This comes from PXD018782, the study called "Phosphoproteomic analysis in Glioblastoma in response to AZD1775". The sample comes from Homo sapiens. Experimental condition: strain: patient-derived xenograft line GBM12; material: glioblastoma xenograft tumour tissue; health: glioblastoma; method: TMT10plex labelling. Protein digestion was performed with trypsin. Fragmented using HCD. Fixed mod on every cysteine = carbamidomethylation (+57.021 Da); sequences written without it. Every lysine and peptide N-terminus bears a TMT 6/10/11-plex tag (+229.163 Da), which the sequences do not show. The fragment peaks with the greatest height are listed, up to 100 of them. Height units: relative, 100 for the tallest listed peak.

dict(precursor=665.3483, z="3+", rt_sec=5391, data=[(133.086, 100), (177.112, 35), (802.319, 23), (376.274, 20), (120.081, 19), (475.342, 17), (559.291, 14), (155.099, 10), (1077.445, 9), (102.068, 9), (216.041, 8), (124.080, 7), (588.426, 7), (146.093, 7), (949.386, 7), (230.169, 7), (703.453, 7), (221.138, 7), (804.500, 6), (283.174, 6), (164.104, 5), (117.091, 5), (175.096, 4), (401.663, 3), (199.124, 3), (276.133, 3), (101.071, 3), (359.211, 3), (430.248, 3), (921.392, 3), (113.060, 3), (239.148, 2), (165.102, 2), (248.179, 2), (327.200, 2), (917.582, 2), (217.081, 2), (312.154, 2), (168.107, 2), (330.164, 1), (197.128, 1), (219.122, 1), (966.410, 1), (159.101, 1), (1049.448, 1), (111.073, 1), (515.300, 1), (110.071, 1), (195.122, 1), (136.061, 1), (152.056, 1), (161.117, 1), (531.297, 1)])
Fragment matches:
376.274	y1+ +K
475.342	y2+ +V
588.426	y3+ +L
703.453	y4+ +D
804.500	y5+ +T
917.582	y6+ +L
359.211	b1+ +E
430.248	b2+ +A
559.291	b3+ +E
802.319	b4+ +Y[Phospho]
949.386	b5+ +F
1077.445	b6+ +Q
531.297	a3+
921.392	a5+
1049.448	a6+
312.154	LTD-H2O internal
330.164	LTD internal
101.071	Imm-Q
120.081	Imm-F
216.041	Imm-Y(ph)
230.169	tag ion
First choice: EAEY[Phospho]FQLTDLVK
Conf.: 99%
Alternative assignments: none close
Modified residues: phosphorylation on Y4; Monoisotopic mass: 1993.0215 Da; Precursor error: +0.8 ppm; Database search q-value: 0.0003; Observed mass: 1993.023 Da; Order not fixed by the main ion series: none